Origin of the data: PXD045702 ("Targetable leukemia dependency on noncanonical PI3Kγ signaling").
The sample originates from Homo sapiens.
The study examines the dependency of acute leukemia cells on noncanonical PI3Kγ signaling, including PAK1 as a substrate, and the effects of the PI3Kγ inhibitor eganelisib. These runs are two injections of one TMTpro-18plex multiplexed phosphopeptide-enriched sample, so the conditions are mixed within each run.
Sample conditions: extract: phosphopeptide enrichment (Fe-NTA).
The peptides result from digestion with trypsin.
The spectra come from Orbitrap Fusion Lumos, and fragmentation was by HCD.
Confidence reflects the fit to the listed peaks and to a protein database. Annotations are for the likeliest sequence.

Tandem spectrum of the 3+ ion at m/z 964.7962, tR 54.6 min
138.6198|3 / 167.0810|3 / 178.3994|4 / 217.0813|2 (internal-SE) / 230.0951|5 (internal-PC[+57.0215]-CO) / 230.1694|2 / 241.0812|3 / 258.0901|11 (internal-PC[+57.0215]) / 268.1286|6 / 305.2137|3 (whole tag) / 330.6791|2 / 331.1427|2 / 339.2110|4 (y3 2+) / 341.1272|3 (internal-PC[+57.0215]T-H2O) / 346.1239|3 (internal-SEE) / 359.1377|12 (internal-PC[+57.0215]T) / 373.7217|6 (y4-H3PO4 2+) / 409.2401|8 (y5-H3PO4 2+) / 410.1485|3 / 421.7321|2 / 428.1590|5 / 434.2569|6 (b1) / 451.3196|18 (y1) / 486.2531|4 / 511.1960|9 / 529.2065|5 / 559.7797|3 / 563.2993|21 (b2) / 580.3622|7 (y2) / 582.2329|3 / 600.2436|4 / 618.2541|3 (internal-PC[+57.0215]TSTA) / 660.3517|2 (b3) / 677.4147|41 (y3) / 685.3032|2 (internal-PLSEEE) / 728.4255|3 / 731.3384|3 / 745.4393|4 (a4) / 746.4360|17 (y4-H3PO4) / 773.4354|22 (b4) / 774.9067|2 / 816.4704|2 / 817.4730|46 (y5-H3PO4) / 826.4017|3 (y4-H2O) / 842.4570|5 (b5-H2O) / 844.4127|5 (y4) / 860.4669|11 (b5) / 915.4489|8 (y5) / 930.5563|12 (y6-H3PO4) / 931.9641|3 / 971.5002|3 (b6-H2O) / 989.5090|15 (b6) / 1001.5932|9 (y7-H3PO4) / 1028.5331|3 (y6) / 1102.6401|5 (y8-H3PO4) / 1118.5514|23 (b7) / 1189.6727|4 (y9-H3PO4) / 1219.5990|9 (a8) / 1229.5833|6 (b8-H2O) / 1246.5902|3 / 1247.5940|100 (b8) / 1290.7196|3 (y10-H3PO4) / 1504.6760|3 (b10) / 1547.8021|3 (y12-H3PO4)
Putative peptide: [+304.2071]-EEPLSEEEPC[+57.0215]TSTAIAS[+79.9663]PEK[+304.2071]
Match confidence: 99%
Error: +0.8 ppm
Bond coverage: 15 of 19
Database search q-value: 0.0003
From protein: Nucleolar protein 58 (NOP58, Q9Y2X3)
Residues: 498-517
Observed mass: 2891.367 Da